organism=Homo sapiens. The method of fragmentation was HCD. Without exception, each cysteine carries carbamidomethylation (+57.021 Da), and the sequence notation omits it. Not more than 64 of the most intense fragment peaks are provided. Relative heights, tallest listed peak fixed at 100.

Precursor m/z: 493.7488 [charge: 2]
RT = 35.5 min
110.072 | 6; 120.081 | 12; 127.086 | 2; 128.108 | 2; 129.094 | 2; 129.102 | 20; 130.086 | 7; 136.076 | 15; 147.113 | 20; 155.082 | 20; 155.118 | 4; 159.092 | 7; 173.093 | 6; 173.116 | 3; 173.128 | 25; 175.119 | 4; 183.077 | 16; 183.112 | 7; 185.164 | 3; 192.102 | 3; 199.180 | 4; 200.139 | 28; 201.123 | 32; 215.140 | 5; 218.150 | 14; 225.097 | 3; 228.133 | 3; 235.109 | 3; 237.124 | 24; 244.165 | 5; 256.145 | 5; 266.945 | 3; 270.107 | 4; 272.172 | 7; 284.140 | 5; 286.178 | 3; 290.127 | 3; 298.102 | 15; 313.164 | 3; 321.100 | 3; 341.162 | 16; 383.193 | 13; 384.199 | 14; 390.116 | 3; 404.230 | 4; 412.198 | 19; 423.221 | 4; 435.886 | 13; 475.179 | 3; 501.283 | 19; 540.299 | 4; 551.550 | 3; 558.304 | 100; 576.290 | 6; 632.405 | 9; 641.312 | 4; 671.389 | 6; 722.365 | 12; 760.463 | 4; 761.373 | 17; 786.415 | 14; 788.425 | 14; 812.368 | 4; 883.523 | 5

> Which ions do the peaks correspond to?
| m/z | ion |
|---|---|
| 129.102 | y1-H2O |
| 130.086 | y1-NH3 |
| 147.113 | y1 |
| 159.092 | imm W |
| 173.093 | a2 |
| 183.077 | b2-H2O |
| 200.139 | y2-H2O |
| 201.123 | y2-NH3 |
| 218.150 | y2 |
| 298.102 | b3-H2O |
| 341.162 | internal GPW |
| 383.193 | internal DIGP |
| 404.230 | y3 |
| 412.198 | internal GPWA |
| 501.283 | y4 |
| 558.304 | y5 |
| 671.389 | y6 |
| 786.415 | y7 |

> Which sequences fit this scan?
EADIGPWAK, probability 99%